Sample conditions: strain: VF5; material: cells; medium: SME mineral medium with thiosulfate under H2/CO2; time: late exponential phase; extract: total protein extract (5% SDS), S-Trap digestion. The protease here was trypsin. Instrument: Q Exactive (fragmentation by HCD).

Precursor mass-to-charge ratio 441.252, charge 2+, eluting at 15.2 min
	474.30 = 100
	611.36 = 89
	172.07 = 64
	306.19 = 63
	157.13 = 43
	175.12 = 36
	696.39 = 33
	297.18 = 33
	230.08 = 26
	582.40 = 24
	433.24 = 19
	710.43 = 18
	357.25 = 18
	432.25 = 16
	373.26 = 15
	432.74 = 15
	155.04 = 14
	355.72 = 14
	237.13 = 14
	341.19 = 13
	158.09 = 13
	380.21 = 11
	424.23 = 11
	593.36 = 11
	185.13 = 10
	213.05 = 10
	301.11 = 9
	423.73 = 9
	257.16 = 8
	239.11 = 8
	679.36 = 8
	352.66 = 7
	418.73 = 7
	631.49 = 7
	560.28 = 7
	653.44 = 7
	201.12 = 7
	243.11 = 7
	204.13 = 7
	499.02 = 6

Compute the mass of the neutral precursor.
Evaluating 2 × (m/z − 1.00728) gives 880.489 Da.

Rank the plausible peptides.
GNVHTVVR, secure, 99%

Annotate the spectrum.
474.30 (y4+) | 611.36 (y5+) | 172.07 (b2+) | 306.19 (y5++) | 175.12 (y1+) | 297.18 (y5-H2O++) | 710.43 (y6+) | 432.25 (precursor-H2O++) | 373.26 (y3+) | 155.04 (b2-NH3+) | 355.72 (y6++) | 237.13 (int(VH)) | 158.09 (y1-NH3+) | 593.36 (y5-H2O+) | 257.16 (y2-NH3+) | 239.11 (int(HT)) | 201.12 (int(TV))

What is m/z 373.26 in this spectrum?
The signal at m/z 373.26 is annotated y3+: the last 3 residues (VVR), charge 1+.

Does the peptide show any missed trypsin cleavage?
The peptide contains none.

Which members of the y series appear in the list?
y1, y3, y4, y5 and y6.